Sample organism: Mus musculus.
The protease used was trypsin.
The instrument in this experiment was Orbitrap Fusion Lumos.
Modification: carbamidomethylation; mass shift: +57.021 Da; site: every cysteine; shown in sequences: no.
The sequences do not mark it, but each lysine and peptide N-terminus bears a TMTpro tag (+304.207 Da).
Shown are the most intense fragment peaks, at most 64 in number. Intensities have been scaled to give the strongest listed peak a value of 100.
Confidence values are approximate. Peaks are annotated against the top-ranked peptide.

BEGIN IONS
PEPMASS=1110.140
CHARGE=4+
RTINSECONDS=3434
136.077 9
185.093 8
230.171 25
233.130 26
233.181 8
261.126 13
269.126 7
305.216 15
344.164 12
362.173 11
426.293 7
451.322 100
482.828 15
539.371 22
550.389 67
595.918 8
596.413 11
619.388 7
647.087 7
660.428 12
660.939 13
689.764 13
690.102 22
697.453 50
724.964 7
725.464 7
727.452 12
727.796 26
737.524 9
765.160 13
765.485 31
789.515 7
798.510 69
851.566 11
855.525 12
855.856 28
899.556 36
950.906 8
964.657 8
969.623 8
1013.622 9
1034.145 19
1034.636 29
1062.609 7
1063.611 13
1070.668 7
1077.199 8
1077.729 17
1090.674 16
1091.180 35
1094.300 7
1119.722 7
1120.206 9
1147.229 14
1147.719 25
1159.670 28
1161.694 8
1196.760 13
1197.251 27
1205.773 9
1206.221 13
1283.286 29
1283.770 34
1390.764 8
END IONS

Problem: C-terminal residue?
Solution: Lysine [K].

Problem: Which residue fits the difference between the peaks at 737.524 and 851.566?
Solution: A residue mass of 114.043, that of asparagine (N), matches the observed gap of 114.042.

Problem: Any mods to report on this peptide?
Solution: None.

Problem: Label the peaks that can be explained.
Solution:
y1 +K 451.322
y2 +V 550.389
y3 +F 697.453
y4 +T 798.510
y5 +T 899.556
y6 +Y 1062.609
y7 +P 1159.670
b1 +K 737.524
b2 +N 851.566
b2++ 426.293
b3 +I 964.657
b3++ 482.828
b4 +I 1077.729
b4++ 539.371
b5++ +L 595.918
b6++ +E 660.428
b7++ +E 724.964
b9++ +GK 969.623
b10++ +E 1034.145
b10+++ 689.764
b11++ +I 1090.674
b11+++ 727.452
b12++ +L 1147.229
b12+++ 765.160
b13++ +V 1196.760
b15+++ +GD 855.525
internal PY-CO 233.130
internal PY 261.126
internal PYT-H2O 344.164
internal PYT 362.173
Y immonium 136.077
tag ion 305.216
b10+++ iso1 690.102
b7++ iso1 725.464
b15+++ iso1 855.856
b11++ iso1 1091.180

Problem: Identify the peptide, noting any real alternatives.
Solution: KNIILEEGKEILVGDVGQTVDDPYTTFVK [confident, 99%]

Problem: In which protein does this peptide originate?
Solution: Cofilin-1 (Cfl1, P18760), residues 45 to 73.

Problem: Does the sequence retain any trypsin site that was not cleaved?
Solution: No cut occurred after K1 and K9, so the count is 2.

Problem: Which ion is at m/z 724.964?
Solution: The peak at m/z 724.964 is b7++: the first 7 residues (KNIILEE), charge 2+.